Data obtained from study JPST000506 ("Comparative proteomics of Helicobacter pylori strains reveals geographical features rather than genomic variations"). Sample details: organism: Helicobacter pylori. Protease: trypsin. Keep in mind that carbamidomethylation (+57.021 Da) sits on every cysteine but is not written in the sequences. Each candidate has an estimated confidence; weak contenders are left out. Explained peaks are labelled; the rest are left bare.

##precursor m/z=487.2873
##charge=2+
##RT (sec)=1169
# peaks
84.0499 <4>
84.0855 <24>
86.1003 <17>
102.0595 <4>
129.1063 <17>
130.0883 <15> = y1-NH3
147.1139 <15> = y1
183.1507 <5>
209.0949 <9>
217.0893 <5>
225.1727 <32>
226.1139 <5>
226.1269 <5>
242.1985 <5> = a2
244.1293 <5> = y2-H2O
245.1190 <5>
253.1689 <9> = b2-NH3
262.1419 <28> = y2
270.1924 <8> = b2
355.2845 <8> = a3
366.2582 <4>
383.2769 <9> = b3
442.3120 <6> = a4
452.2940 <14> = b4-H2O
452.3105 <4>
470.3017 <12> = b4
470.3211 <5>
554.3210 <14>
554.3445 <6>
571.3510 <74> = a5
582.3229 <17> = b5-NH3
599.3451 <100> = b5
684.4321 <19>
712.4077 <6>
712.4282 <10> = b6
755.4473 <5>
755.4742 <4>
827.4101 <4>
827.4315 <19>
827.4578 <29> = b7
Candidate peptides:
  RIISEIDK: 0.99
Mods: none; Formula: C42H76N12O14; Calculated mass: 972.5604 Da; Bonds covered: 6 of 7; Organism: Helicobacter pylori; Observed mass: 972.560 Da; Order not fixed by the main ion series: R1-I2